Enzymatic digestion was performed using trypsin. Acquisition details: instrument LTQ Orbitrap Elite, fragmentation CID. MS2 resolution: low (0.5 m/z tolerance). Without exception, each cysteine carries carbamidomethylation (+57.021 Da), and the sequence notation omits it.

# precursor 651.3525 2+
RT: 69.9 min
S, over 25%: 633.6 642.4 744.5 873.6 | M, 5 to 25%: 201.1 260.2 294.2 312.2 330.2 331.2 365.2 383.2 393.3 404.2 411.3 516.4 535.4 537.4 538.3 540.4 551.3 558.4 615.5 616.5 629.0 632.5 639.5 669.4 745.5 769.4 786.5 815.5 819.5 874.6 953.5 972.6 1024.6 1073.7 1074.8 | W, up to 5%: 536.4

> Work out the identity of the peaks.
201.1: a(2), 260.2: y(2), 312.2: b(3)-H2O, 330.2: b(3), 331.2: y(3), 411.3: b(4)-H2O, 516.4: y(5), 537.4: y(10)++, 540.4: b(5)-H2O, 558.4: b(5), 615.5: y(6), 616.5: y(6) isotope, 642.4: prec-H2O++, 669.4: b(6)-H2O, 744.5: y(7), 745.5: y(7) isotope, 786.5: b(7), 873.6: y(8), 874.6: y(8) isotope, 953.5: b(9)-H2O, 972.6: y(9), 1024.6: b(10)-H2O, 1073.7: y(10), 1074.8: y(10) isotope

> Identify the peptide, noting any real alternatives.
EVTVEEVNAALK [almost certain]